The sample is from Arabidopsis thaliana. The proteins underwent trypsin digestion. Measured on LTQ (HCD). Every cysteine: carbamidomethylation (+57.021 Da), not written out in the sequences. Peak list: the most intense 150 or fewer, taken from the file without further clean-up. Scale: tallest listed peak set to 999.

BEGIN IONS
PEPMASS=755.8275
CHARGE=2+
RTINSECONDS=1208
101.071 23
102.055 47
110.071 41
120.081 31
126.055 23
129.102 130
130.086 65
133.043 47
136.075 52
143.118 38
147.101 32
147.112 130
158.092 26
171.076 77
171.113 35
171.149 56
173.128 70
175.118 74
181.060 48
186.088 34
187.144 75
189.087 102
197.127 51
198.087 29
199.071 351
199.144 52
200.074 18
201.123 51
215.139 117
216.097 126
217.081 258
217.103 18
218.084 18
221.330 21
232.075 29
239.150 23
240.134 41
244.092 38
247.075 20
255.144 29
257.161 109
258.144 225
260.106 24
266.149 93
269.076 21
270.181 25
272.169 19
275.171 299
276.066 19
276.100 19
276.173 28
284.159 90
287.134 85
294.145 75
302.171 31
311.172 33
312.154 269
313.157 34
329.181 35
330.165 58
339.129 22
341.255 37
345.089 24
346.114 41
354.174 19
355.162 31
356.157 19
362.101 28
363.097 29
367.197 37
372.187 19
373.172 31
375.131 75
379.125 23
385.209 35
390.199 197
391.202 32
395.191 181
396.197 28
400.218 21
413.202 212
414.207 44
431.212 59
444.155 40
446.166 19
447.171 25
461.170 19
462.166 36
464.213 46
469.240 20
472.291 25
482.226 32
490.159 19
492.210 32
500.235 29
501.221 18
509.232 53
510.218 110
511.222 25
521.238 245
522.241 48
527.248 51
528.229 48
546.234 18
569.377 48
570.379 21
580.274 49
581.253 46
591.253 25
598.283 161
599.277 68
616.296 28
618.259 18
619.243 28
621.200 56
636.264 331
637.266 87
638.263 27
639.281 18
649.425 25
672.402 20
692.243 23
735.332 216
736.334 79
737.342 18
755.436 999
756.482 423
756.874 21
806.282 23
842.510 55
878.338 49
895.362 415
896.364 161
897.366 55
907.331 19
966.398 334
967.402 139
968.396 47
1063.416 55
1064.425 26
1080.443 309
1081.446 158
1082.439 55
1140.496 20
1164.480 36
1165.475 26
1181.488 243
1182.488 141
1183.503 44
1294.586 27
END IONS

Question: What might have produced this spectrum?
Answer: ESLTNACVDMDQK (0.99)

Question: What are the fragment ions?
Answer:
- y7, 895.362
- b2-H2O, 199.071
- y8, 966.398
- y5, 636.264
- y9, 1080.443
- y2, 275.171
- b3-H2O, 312.154
- b2, 217.081
- y4, 521.238
- y10, 1181.488
- y2-NH3, 258.144
- y6, 735.332
- b4-H2O, 413.202
- y3, 390.199
- b6-H2O, 598.283
- y7 13C, 896.364
- y9 13C, 1081.446
- y10 13C, 1182.488
- y8 13C, 967.402
- y1-H2O, 129.102
- y1, 147.112
- int. TN, 216.097
- int. LT, 215.139
- y2-H2O, 257.161
- a2, 189.087
- y5 13C, 637.266
- int. TNA, 287.134
- y6 13C, 736.334
- int. LT-CO, 187.144
- int. CVD, 375.131
- int. SL-CO, 173.128
- y1-NH3, 130.086
- b4, 431.212
- b3, 330.165
- y7 13C2, 897.366
- y9-NH3, 1063.416
- int. LT-H2O, 197.127
- int. SL, 201.123
- b5-H2O, 527.248
- y7-NH3, 878.338
- y4 13C, 522.241
- b5-NH3, 528.229
- a1, 102.055
- immonium C(cam), 133.043
- b4-H2O 13C, 414.207
- int. DQ, 244.092
- int. LTN, 329.181
- int. NA, 186.088
- b3-H2O 13C, 313.157
- int. LTN-H2O, 311.172
- y3 13C, 391.202
- a3, 302.171
- y3-NH3, 373.172
- int. AC, 232.075
- int. TN-H2O, 198.087
- b6, 616.296
- y2 13C, 276.173
- int. DMD, 362.101
- y5-NH3, 619.243
- y9-NH3 13C, 1064.425
- int. NA-CO, 158.092
- y10++, 591.253
- int. CV, 260.106
- immonium Q, 101.071
- int. LTNA, 400.218
- int. DM, 247.075
- int. DMDQ, 490.159
- int. ACVD, 446.166
- y3-H2O, 372.187
- int. VDMD, 461.170
- y11-NH3++, 639.281
- b2-H2O 13C, 200.074
- b2 13C, 218.084
- y5-H2O, 618.259
- int. TN 13C, 217.103
- y6 13C2, 737.342